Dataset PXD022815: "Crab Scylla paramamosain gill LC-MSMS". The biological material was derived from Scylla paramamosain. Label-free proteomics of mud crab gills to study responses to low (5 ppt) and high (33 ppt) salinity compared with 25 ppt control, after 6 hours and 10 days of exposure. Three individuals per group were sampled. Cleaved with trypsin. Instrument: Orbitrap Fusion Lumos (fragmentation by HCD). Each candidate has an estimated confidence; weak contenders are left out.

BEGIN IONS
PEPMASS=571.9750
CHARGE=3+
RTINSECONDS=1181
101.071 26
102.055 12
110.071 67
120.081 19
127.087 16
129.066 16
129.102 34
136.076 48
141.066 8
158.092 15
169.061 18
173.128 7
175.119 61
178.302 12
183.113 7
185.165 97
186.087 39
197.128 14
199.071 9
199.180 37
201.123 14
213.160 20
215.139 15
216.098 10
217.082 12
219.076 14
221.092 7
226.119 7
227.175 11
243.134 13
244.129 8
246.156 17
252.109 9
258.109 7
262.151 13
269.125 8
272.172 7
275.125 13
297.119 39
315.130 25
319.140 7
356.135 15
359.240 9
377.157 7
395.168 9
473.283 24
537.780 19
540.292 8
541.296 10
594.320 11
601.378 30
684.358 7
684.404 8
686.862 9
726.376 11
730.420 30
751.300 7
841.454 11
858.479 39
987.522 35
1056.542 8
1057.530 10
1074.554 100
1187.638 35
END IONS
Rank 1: VIEGQLSEQEKNIAR
Probability correct: 99%
Mass error: -1.5 ppm
Cleavages seen: 12 of 14
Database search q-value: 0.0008
Source protein: Uncharacterized protein (D2DT20)
Termini: one end was not made by the enzyme
Residues the ladder does not order: V1-I2, G4-Q5
Matched peaks:
101.071 → imm Q
102.055 → imm E
158.092 → y1-NH3
173.128 → internal LS-CO
175.119 → y1
183.113 → internal LS-H2O
185.165 → a2
186.087 → internal GQ
199.071 → internal SE-H2O
201.123 → internal LS
213.160 → b2
215.139 → internal IE-CO
217.082 → internal SE
243.134 → internal IE
246.156 → y2
258.109 → internal EQ
297.119 → internal EGQ-H2O
315.130 → internal EGQ
359.240 → y3
473.283 → y4
537.780 → y9++
594.320 → y10++
601.378 → y5
686.862 → y12++
726.376 → b13-NH3++
730.420 → y6
841.454 → y7-NH3
858.479 → y7
987.522 → y8
1056.542 → y9-H2O
1057.530 → y9-NH3
1074.554 → y9
1187.638 → y10